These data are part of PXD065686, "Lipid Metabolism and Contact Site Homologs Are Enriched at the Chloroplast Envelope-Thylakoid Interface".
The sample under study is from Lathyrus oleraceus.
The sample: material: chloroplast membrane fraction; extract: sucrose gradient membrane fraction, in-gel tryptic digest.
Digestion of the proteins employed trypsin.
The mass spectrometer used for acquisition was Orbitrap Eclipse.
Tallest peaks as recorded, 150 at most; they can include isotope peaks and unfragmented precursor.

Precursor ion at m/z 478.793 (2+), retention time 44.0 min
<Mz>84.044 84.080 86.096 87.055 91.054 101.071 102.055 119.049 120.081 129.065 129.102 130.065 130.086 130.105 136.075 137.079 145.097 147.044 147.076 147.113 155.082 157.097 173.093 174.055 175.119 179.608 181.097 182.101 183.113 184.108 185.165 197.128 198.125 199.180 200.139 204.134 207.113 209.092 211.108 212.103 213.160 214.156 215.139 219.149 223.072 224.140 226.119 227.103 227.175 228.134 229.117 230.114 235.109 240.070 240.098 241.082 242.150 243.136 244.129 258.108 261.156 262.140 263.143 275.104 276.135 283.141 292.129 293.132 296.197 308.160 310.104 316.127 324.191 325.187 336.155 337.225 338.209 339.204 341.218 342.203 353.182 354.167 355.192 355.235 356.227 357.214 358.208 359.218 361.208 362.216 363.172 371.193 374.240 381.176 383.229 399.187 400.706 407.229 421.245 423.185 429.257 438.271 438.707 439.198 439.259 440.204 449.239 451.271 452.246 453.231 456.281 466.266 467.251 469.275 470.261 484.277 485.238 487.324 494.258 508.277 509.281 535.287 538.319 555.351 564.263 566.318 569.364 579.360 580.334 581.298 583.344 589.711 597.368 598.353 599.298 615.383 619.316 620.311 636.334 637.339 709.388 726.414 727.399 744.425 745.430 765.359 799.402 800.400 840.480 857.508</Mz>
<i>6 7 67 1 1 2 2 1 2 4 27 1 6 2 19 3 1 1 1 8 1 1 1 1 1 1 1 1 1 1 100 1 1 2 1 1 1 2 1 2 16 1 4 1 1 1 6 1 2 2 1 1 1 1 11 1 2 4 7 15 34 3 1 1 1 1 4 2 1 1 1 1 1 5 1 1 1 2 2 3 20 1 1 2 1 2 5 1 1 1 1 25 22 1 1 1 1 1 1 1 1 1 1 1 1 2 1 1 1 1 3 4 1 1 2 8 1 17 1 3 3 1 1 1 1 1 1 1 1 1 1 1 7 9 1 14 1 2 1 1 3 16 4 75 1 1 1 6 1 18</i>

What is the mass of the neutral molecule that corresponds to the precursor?
The expression (m/z − 1.00728) × 2 evaluates to 955.571 Da.

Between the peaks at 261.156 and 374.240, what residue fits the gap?
A difference of 113.084 is observed; it matches leucine or isoleucine (L/I), residue mass 113.084.

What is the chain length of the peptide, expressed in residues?
8 residues in total.

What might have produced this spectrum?
VIEQLLNK (confidence 99%)

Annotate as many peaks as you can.
185.17,a2
744.43,y6
86.10,imm. L/I
261.16,y2
129.10,y1-H2O
371.19,IEQ internal
374.24,y3
353.18,IEQ-H2O internal
857.51,y7
487.32,y4
213.16,b2
726.41,y6-H2O
258.11,EQ internal
615.38,y5
240.10,EQ-H2O internal
598.35,y5-NH3
147.11,y1
484.28,IEQL internal
244.13,y2-NH3
84.08,imm. K-NH3
84.04,imm. E-H2O
130.09,y1-NH3
243.14,IE internal
215.14,IE-CO internal
727.40,y6-NH3
342.20,b3
357.21,y3-NH3
341.22,LLN internal
242.15,QL internal
228.13,LN internal
227.18,LL internal
102.06,imm. E
355.24,QLL internal
199.18,LL-CO internal
101.07,imm. Q
130.11,y1-H2O 13C
470.26,b4
429.26,y7++
214.16,QL-CO internal
840.48,y7-NH3
583.34,b5
230.11,EQ-CO internal
745.43,y6 13C
453.23,b4-NH3
469.28,QLLN internal
200.14,LN-CO internal
452.25,b4-H2O
356.23,y3-H2O
324.19,b3-H2O
566.32,b5-NH3
87.06,imm. N
555.35,a5

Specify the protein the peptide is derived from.
Acetyl-coenzyme A carboxylase carboxyl transferase subunit beta, chloroplastic (accD, P18823, Pisum sativum), residues 539 to 546.

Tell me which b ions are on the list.
b2, b3, b4 and b5.

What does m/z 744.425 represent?
It is y6 at m/z 744.425: the last 6 residues (EQLLNK), charge 1+.

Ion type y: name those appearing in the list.
y1, y2, y3, y4, y5, y6 and y7.